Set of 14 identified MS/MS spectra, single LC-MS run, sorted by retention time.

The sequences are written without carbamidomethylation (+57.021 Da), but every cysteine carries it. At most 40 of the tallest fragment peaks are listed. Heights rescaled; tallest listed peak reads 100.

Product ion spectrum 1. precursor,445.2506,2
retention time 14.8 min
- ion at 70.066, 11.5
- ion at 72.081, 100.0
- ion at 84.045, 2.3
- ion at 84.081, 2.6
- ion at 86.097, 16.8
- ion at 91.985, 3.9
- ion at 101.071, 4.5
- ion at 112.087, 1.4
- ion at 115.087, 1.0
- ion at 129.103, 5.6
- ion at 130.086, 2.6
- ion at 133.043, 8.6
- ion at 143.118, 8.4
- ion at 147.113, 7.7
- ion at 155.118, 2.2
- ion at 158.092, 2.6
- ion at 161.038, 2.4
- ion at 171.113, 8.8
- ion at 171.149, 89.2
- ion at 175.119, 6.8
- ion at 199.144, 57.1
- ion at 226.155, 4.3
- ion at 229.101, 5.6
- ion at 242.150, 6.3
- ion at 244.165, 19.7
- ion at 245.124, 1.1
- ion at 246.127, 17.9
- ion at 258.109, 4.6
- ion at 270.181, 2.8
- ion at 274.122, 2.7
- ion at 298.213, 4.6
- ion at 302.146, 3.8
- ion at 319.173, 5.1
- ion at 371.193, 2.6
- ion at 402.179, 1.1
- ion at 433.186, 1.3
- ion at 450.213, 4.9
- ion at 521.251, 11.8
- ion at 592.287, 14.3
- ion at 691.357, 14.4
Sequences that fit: {"VVVAAMGSR": "high"}
Precursor mass error: +1.7 ppm | Precursor neutral mass: 888.487 Da
Peaks accounted for: immonium V 72.08 | immonium R-17 112.09 | internal-VA-28 143.12 | y1-17 158.09 | internal-VA 171.11 | a2 171.15 | y1 175.12 | b2 199.14 | internal-VAA 242.15 | y2-17 245.12 | internal-VVA 270.18 | internal-AAM 274.12 | b3 298.21 | y3-17 302.15 | y3 319.17 | y4-17 433.19 | y4 450.21 | y5 521.25 | y6 592.29 | y7 691.36

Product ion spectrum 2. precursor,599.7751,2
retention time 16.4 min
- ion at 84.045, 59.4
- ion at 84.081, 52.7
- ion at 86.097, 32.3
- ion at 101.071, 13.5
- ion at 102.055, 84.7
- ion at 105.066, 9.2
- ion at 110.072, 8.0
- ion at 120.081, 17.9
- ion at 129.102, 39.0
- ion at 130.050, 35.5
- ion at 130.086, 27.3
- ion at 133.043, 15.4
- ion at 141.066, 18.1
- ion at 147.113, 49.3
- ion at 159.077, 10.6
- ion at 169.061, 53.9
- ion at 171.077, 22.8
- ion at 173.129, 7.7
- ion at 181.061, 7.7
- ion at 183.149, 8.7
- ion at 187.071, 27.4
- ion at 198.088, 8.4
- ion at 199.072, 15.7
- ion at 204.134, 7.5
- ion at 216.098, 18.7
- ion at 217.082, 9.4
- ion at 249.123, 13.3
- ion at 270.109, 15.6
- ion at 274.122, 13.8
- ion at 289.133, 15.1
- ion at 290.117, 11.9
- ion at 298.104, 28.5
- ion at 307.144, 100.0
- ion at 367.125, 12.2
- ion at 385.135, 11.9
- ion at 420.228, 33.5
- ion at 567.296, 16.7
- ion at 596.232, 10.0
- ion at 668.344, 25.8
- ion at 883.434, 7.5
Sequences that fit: {"EGESQTFLCK": "high"}
Precursor mass error: +1.7 ppm | Precursor neutral mass: 1197.536 Da
Peaks accounted for: immonium E-18 84.05 | immonium K-17 84.08 | immonium L/I 86.10 | immonium Q 101.07 | a1 102.06 | immonium F 120.08 | y1-18 129.10 | y1-17 130.09 | immonium C(cam) 133.04 | y1 147.11 | a2 159.08 | b2-18 169.06 | b2 187.07 | internal-SQ-18 198.09 | internal-ES-18 199.07 | internal-SQ 216.10 | internal-ES 217.08 | internal-TF 249.12 | internal-LC 274.12 | y2-18 289.13 | y2-17 290.12 | b3-18 298.10 | y2 307.14 | b4-18 385.14 | y3 420.23 | y4 567.30 | y5 668.34 | y7 883.43

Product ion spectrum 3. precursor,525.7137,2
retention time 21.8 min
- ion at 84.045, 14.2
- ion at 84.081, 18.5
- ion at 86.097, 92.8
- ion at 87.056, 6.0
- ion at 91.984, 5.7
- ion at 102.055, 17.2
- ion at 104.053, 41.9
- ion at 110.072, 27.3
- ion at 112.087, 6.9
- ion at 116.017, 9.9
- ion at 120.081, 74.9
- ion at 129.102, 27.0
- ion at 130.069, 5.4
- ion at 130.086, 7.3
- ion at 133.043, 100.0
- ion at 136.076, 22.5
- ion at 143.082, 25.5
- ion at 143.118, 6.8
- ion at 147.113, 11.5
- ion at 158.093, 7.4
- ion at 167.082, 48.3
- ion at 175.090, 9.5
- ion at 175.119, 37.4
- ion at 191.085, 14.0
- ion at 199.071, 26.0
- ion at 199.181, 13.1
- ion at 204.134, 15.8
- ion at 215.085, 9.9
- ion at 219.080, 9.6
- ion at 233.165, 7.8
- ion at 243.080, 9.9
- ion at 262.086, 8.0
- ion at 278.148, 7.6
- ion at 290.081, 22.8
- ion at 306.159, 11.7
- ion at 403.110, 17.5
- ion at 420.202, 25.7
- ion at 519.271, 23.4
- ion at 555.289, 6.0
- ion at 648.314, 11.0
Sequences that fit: {"(pyro)-QMCEVNMR": "high"}
Precursor mass error: +3.4 ppm | Precursor neutral mass: 1049.413 Da
Peaks accounted for: a1 84.05 | immonium N 87.06 | immonium E 102.06 | immonium M 104.05 | immonium R-17 112.09 | immonium C(cam) 133.04 | y1-17 158.09 | y1 175.12 | a2 215.09 | b2 243.08 | y2 306.16 | b3 403.11 | y3 420.20 | y4 519.27 | y5 648.31

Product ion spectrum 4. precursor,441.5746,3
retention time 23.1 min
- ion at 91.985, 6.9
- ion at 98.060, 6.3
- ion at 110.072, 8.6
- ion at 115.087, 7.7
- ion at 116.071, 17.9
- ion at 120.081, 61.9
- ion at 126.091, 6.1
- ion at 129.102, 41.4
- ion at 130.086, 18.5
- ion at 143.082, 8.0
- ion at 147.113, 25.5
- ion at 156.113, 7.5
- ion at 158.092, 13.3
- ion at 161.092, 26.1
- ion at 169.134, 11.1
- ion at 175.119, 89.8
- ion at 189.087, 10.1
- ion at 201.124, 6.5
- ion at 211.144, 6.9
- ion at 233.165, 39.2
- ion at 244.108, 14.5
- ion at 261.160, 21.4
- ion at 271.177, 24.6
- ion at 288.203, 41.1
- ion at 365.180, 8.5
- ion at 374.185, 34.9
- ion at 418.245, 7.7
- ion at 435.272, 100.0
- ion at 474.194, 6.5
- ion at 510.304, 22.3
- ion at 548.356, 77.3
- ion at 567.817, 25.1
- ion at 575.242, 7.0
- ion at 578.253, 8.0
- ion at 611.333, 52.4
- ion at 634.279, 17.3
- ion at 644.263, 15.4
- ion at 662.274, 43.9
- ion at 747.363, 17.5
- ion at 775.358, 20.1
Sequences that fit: {"TSDRDSILFIR": "high"}
Precursor mass error: +2.2 ppm | Precursor neutral mass: 1321.702 Da
Peaks accounted for: immonium F 120.08 | y1-17 158.09 | a2 161.09 | y1 175.12 | b2 189.09 | internal-SI 201.12 | internal-LF-28 233.17 | internal-LF 261.16 | y2-17 271.18 | y2 288.20 | y3-17 418.25 | y3 435.27 | internal-SDRD 474.19 | y8^2+ 510.30 | y4 548.36 | y9^2+ 567.82 | b5 575.24 | y10^2+ 611.33 | a6 634.28 | b6-18 644.26 | b6 662.27 | a7 747.36 | b7 775.36

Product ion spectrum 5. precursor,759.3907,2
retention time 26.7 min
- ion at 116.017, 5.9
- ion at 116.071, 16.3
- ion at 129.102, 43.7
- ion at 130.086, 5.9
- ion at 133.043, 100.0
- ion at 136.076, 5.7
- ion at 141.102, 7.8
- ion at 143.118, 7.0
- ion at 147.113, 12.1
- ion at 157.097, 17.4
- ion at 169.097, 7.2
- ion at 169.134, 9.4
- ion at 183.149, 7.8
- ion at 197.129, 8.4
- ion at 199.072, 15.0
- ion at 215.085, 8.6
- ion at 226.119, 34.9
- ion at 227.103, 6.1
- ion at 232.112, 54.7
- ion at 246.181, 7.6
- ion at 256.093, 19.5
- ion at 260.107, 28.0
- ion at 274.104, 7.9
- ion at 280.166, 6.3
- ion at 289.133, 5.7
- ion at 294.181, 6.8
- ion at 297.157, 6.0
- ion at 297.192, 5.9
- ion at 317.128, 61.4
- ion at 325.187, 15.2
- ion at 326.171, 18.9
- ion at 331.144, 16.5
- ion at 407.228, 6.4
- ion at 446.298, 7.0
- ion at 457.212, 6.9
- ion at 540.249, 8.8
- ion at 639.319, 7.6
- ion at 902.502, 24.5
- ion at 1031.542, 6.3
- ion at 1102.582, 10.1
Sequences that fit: {"GVCVAEPVEMTVVK": "high"}
Precursor mass error: +2.6 ppm | Precursor neutral mass: 1516.767 Da
Peaks accounted for: a2 129.10 | y1-17 130.09 | immonium C(cam) 133.04 | y1 147.11 | b2 157.10 | y2 246.18 | a3 289.13 | b3 317.13 | internal-EPV 326.17 | internal-CVA 331.14 | y4 446.30 | internal-PVEM 457.21 | y8 902.50 | y9 1031.54 | y10 1102.58

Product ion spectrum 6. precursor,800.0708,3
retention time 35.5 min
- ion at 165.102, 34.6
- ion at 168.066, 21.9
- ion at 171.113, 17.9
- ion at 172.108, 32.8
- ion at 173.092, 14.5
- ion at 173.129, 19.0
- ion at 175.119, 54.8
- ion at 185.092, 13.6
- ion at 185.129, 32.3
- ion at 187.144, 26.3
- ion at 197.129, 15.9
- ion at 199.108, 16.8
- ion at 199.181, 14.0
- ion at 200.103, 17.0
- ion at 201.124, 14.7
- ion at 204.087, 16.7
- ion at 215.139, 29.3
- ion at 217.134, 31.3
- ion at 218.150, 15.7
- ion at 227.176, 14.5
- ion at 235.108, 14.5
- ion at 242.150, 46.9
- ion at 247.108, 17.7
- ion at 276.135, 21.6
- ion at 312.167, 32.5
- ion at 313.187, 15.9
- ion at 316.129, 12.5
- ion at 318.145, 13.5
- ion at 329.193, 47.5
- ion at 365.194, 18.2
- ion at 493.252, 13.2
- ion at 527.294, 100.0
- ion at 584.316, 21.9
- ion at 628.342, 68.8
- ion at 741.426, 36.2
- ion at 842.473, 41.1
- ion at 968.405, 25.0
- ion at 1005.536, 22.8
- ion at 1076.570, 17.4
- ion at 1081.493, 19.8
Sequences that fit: {"LNHQCWEILQAYTITPTPGR": "high"}
Precursor mass error: +0.3 ppm | Precursor neutral mass: 2397.191 Da
Peaks accounted for: y3^2+ 165.10 | internal-TP-28 171.11 | internal-QA-28 172.11 | y1 175.12 | internal-TI-28 187.14 | internal-TI-18 197.13 | internal-TP 199.11 | internal-IL-28 199.18 | internal-QA 200.10 | internal-TI 215.14 | internal-IL 227.18 | internal-AY 235.11 | internal-LQ 242.15 | y3-17 312.17 | internal-LQA 313.19 | internal-WE 316.13 | y3 329.19 | b3 365.19 | b4 493.25 | y5 527.29 | y6 628.34 | y7 741.43 | y8 842.47 | b7 968.41 | y9 1005.54 | y10 1076.57 | b8 1081.49

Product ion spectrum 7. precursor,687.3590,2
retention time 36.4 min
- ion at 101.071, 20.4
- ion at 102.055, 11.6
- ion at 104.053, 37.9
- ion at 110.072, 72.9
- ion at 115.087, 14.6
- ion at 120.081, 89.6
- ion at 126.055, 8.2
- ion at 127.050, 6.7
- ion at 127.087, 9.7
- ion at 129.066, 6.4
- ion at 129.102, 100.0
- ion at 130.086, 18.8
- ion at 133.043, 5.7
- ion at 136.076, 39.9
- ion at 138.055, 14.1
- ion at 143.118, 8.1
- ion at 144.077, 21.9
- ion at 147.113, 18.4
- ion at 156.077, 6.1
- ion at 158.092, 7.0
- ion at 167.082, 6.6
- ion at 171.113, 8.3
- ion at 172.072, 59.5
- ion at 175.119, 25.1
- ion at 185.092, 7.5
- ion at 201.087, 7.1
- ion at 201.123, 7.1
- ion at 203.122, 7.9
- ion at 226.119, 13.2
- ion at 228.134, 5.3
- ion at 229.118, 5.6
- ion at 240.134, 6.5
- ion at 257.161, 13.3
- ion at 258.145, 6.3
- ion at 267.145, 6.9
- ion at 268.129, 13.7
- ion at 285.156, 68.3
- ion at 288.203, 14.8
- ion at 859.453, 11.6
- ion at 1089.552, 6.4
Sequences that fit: {"NGLMVAEIEELR": "fairly high"}
Precursor mass error: +1.0 ppm | Precursor neutral mass: 1372.703 Da
Peaks accounted for: immonium E 102.06 | immonium M 104.05 | a2 144.08 | y1-17 158.09 | b2 172.07 | y1 175.12 | a3 257.16 | b3-18 267.15 | b3-17 268.13 | b3 285.16 | y2 288.20 | y7 859.45 | y9 1089.55

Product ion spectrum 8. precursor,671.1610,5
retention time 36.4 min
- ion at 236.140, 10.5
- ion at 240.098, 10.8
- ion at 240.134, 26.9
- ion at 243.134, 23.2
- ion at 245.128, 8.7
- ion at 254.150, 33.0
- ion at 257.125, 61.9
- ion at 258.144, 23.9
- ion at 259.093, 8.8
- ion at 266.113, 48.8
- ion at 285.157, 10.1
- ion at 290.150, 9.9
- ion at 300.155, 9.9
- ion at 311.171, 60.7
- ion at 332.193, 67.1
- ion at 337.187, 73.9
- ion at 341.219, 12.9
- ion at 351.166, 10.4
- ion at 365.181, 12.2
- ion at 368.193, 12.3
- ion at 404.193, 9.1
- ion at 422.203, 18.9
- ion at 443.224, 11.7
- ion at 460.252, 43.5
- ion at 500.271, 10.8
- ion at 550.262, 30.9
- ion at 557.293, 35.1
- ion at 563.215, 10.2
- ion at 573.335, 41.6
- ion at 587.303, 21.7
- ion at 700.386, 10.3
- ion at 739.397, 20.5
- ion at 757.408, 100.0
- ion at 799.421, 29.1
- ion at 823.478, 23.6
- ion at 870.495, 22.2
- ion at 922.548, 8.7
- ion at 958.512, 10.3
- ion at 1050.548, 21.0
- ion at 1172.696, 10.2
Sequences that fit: {"SLKEELGIEGPVNAAFVCAGHHIVHIIQGQK": "fairly high"}
Precursor mass error: +3.8 ppm | Precursor neutral mass: 3350.769 Da
Peaks accounted for: internal-EL 243.13 | internal-GPV 254.15 | internal-NAA 257.13 | y2-17 258.14 | internal-EE 259.09 | internal-VNA 285.16 | internal-AAF 290.15 | internal-ELG 300.16 | internal-PVN 311.17 | y3 332.19 | internal-GPVN 368.19 | internal-NAAF 404.19 | y4-17 443.22 | y4 460.25 | b9^2+ 500.27 | y5 573.34 | b5 587.30 | b6 700.39 | b7-18 739.40 | b7 757.41 | y14^2+ 799.42 | y7 823.48 | b8 870.50 | y8 922.55 | y19^2+ 1050.55 | y10 1172.70

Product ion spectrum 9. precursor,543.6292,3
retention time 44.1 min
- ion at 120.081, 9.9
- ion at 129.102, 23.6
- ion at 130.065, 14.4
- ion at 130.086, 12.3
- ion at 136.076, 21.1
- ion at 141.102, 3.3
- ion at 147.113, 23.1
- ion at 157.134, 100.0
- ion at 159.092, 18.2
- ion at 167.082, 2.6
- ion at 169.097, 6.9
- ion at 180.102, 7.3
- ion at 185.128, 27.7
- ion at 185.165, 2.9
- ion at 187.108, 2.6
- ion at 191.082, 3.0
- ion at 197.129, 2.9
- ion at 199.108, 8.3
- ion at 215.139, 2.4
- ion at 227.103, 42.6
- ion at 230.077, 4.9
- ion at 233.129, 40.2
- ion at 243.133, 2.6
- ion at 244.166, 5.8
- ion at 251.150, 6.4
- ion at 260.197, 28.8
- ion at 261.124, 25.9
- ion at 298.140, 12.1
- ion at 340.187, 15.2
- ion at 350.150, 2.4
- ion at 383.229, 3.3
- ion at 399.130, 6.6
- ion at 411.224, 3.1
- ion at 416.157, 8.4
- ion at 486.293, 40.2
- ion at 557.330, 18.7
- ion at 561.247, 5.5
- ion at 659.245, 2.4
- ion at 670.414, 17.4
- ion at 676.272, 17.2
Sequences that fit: {"ALPYWNDVIAPEIK": "fairly high"}
Precursor mass error: +2.9 ppm | Precursor neutral mass: 1627.866 Da
Peaks accounted for: y1-18 129.10 | y1-17 130.09 | immonium Y 136.08 | internal-AP-28 141.10 | y1 147.11 | a2 157.13 | immonium W 159.09 | internal-AP 169.10 | b2 185.13 | internal-PE-28 199.11 | internal-EI-28 215.14 | internal-PE 227.10 | internal-ND 230.08 | internal-PY-28 233.13 | internal-EI 243.13 | y2 260.20 | internal-PY 261.12 | internal-APE 298.14 | internal-PEI 340.19 | internal-YW 350.15 | internal-IAPE 411.22 | internal-WND 416.16 | y4 486.29 | y5 557.33 | internal-PYWN 561.25 | y6 670.41 | internal-PYWND 676.27

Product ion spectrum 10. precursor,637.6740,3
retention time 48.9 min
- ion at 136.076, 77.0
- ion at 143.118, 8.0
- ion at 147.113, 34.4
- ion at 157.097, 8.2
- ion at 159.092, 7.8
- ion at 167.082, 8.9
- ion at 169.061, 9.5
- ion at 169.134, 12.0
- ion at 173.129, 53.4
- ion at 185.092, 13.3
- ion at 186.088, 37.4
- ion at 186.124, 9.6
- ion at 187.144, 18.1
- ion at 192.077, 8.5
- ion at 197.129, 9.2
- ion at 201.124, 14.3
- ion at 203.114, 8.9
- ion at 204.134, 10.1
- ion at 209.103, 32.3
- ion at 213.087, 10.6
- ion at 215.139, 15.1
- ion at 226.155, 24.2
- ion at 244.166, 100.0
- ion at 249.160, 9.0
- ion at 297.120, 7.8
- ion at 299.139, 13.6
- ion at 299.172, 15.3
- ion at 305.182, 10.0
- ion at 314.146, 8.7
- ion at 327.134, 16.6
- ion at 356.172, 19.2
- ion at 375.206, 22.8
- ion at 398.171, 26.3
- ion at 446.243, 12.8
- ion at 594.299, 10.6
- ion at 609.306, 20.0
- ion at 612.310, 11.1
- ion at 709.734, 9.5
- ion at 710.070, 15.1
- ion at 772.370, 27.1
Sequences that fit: {"GAGQGQLLVTTLYYAMPK": "high"}
Precursor mass error: +1.6 ppm | Precursor neutral mass: 1910.000 Da
Peaks accounted for: immonium Y 136.08 | y1 147.11 | internal-VT-28 173.13 | b3 186.09 | internal-TL-28 187.14 | internal-TL-18 197.13 | internal-VT 201.12 | internal-TL 215.14 | y2-18 226.16 | y2 244.17 | b4-17 297.12 | internal-YY-28 299.14 | internal-GQL 299.17 | b4 314.15 | internal-YY 327.13 | y3 375.21 | internal-YYA 398.17 | y4 446.24 | b7-18 594.30 | y5 609.31 | b7 612.31 | y6 772.37

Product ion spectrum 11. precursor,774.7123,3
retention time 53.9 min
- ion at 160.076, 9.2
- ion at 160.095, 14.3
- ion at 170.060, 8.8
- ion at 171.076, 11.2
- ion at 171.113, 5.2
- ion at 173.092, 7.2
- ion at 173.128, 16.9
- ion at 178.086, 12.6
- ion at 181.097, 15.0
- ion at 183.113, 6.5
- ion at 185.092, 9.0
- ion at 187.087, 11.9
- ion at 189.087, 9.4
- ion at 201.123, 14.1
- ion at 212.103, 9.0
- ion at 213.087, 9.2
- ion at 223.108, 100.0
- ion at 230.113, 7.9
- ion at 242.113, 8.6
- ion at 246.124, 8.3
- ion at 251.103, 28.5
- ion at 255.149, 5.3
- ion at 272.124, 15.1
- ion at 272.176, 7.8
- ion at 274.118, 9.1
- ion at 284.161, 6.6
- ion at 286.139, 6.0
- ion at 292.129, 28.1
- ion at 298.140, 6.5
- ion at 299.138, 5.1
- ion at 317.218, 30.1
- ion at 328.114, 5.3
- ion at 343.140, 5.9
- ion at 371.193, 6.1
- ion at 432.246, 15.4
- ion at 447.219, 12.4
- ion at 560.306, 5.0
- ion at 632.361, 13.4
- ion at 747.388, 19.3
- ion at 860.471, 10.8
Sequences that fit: {"SYYQTSISTASSWLDSIDGLK": "fairly high"}
Precursor mass error: +3.8 ppm | Precursor neutral mass: 2321.115 Da
Peaks accounted for: internal-TS-18 171.08 | internal-GL 171.11 | internal-TA 173.09 | internal-SI-28 173.13 | internal-SI-18 183.11 | internal-TS 189.09 | internal-SI 201.12 | internal-QT-18 212.10 | a2 223.11 | internal-QT 230.11 | internal-SW-28 246.12 | b2 251.10 | internal-SW 274.12 | internal-IDG 286.14 | internal-YQ 292.13 | y3 317.22 | y4 432.25 | y6 632.36 | y7 747.39 | y8 860.47

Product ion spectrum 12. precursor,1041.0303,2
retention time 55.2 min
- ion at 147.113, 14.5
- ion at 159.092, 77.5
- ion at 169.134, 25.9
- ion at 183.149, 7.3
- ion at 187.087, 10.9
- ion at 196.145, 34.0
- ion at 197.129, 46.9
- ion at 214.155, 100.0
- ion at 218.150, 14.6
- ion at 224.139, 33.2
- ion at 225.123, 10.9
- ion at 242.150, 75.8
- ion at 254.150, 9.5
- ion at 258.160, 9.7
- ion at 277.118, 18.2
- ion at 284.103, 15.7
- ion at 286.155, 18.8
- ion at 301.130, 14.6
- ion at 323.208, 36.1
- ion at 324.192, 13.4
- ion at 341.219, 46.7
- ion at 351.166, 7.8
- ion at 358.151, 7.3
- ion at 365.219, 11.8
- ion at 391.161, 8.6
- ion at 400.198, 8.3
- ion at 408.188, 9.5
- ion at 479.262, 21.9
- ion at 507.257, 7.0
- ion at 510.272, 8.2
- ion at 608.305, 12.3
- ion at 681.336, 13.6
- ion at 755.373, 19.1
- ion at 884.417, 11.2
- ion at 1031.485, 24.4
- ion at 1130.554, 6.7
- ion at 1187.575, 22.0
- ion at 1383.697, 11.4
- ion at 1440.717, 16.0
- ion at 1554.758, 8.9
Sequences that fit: {"QIVWNGPVGVFEFENFAK": "high"}
Precursor mass error: +2.0 ppm | Precursor neutral mass: 2080.046 Da
Peaks accounted for: y1 147.11 | immonium W 159.09 | internal-PV-28 169.13 | internal-PV 197.13 | a2 214.16 | y2 218.15 | b2-18 224.14 | b2-17 225.12 | b2 242.15 | internal-GPV 254.15 | internal-VW-28 258.16 | internal-FE 277.12 | internal-VW 286.16 | internal-WN 301.13 | b3-18 323.21 | b3-17 324.19 | b3 341.22 | internal-WNG 358.15 | y3 365.22 | internal-FEN 391.16 | internal-VWN 400.20 | y4 479.26 | b4-17 510.27 | y5 608.31 | b6-17 681.34 | y6 755.37 | y7 884.42 | y8 1031.49 | y9 1130.55 | y10 1187.58 | y12 1383.70 | y13 1440.72 | y14 1554.76

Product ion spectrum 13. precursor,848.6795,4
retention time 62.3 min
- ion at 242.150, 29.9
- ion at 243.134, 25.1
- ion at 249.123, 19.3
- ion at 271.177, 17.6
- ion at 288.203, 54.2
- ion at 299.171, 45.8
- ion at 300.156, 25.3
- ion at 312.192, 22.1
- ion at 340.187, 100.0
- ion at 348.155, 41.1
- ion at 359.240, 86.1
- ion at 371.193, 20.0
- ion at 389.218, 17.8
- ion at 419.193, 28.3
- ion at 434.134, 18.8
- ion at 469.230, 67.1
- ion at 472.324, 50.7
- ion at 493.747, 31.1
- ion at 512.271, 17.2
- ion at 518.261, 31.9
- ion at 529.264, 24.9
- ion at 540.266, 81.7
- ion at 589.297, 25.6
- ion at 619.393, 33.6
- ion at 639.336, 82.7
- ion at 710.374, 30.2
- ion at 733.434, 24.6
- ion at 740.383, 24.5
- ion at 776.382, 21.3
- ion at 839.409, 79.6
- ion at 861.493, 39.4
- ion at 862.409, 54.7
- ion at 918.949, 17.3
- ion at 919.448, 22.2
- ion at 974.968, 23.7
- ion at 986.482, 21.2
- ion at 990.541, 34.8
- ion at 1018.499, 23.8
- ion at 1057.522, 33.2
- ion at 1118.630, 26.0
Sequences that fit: {"VTPEIEAVAEFAVAQLGDCTGDKEQNFLALR": "fairly high"}
Precursor mass error: +3.6 ppm | Precursor neutral mass: 3390.689 Da
Peaks accounted for: internal-AVA 242.15 | y2-17 271.18 | y2 288.20 | internal-VAQ 299.17 | internal-EAV 300.16 | internal-PEI 340.19 | internal-AEF 348.16 | y3 359.24 | internal-EAVA 371.19 | internal-FAVA 389.22 | internal-AEFA 419.19 | internal-GDCT 434.13 | internal-PEIE 469.23 | y4 472.32 | internal-PEIEA 540.27 | y5 619.39 | internal-PEIEAV 639.34 | y6 733.43 | b7 740.38 | y13^2+ 776.38 | y7 861.49 | y15^2+ 862.41 | y16^2+ 918.95 | y16^2+ iso1 919.45 | y8 990.54 | y18^2+ 1018.50 | y9 1118.63

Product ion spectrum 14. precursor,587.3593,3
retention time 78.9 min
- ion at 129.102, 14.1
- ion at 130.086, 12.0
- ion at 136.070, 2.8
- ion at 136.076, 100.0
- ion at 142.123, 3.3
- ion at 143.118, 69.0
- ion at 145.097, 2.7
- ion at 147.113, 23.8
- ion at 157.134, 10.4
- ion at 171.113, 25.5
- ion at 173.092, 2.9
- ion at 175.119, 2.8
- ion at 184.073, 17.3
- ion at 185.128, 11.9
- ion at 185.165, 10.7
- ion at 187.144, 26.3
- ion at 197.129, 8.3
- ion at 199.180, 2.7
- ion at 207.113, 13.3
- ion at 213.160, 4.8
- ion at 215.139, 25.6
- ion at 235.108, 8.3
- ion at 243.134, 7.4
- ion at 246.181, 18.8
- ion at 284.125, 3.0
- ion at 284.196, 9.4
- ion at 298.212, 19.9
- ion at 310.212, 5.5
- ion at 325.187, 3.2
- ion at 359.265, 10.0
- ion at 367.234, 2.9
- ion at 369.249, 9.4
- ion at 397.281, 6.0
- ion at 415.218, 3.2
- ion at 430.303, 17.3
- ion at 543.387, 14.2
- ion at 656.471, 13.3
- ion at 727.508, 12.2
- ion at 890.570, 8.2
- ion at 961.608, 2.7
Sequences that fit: {"GLLTLEATAYALLALVK": "high"}
Precursor mass error: +3.7 ppm | Precursor neutral mass: 1759.056 Da
Peaks accounted for: y1-18 129.10 | y1-17 130.09 | immonium Y 136.08 | a2 143.12 | internal-AT-28 145.10 | y1 147.11 | internal-AL-28 157.13 | b2 171.11 | internal-AT 173.09 | internal-AL 185.13 | internal-LV-28 185.17 | internal-LT-28 187.14 | internal-LT-18 197.13 | internal-AY-28 207.11 | internal-LV 213.16 | internal-LT 215.14 | internal-AY 235.11 | internal-LE 243.13 | y2 246.18 | b3 284.20 | internal-ALL 298.21 | y3 359.27 | b4-18 367.23 | internal-ALLA 369.25 | internal-LALV 397.28 | internal-TLEA 415.22 | y4 430.30 | y5 543.39 | y6 656.47 | y7 727.51 | y8 890.57 | y9 961.61

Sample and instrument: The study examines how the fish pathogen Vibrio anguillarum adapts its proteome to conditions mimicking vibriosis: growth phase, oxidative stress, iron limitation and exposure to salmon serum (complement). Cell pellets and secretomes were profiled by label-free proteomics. Sample conditions: organism: Vibrio anguillarum. The sample was digested using trypsin. MS/MS on Q Exactive, fragmentation by HCD.